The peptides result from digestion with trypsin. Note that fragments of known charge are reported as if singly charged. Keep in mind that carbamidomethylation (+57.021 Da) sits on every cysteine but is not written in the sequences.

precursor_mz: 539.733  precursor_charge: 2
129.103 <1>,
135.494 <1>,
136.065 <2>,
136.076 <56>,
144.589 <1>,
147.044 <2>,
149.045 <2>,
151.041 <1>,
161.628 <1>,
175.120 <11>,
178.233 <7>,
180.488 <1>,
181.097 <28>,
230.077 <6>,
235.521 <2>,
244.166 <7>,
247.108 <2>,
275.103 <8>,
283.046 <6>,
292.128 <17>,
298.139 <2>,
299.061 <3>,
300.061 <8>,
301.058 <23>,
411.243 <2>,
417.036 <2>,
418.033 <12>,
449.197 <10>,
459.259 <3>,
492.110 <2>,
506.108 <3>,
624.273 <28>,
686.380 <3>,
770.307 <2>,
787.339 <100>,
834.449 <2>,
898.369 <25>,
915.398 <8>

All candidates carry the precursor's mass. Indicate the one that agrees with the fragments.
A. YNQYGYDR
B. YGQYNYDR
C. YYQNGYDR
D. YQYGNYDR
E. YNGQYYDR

Candidate D, YQYGNYDR. The b and y ions that match come to 2 for A, 2 for B, 3 for C, 5 for D and 2 for E.

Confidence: high, 99%
Matched peaks:
136.076 Imm-Y
175.120 y1
275.103 b2-NH3
292.128 b2
449.197 y7-H2O^2+
624.273 y5
770.307 y6-NH3
787.339 y6
898.369 y7-NH3
915.398 y7